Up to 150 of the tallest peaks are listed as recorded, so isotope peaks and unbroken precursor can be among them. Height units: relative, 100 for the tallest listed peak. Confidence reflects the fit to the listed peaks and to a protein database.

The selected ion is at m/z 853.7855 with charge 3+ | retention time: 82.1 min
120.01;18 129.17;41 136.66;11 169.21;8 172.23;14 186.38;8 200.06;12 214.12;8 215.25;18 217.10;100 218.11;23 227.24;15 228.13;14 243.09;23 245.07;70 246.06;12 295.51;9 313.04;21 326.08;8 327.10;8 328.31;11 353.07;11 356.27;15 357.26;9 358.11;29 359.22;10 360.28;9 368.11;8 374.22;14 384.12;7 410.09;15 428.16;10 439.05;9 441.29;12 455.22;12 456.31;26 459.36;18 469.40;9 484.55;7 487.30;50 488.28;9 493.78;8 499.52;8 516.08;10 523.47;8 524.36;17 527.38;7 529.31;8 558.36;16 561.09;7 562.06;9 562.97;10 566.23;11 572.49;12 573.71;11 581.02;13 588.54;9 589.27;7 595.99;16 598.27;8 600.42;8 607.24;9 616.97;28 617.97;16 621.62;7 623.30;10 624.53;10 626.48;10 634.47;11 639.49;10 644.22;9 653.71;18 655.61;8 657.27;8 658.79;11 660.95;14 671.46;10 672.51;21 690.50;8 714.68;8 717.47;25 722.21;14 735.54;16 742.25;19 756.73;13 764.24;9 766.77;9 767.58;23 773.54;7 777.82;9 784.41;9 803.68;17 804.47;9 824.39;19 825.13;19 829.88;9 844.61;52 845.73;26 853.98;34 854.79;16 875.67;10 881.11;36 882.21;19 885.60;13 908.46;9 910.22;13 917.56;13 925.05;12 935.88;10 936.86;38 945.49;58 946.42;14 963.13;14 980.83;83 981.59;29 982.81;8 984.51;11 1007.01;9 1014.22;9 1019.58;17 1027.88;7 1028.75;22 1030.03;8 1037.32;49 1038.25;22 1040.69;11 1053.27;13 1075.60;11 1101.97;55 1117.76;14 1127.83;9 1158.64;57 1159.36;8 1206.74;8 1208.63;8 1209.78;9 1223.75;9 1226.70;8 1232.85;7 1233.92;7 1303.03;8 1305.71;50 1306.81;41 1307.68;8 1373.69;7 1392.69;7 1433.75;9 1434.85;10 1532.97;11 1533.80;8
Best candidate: MILEIAQIDVKPGSEAEFEAGIAK
Confidence in the match: firm, 99%
Monoisotopic mass: 2558.3302 Da
Cleavages seen: 12 of 23
Precursor neutral mass: 2558.335 Da
Order not fixed by the main ion series: M1-I2, D9-V10, G13-E17, F18-E19, A20-K24
Annotation:
imm(F) 120.01
y1-H2O 129.17
y2-H2O 200.06
a2 217.10
b2 245.07
b3 358.11
b3 M+1 359.22
y5-H2O 441.29
y5 459.36
b4 487.30
b4 M+1 488.28
b5 600.42
b6 671.46
y7 735.54
y16++ 824.39
y17++ 881.11
y19++ 980.83
y20++ 1037.32
y21++ 1101.97
y12 1208.63
a11 1226.70
y13 1305.71
y13 M+1 1306.81
y14 1433.75
y14 M+1 1434.85

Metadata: Species sampled: Methylorubrum extorquens PA1. Sample details: strain: PA1; material: bacterial cells. Digest: trypsin. MS2 spectra: HCD, acquired on Orbitrap Fusion. Fragment masses are of low resolution, good to about 0.5 m/z.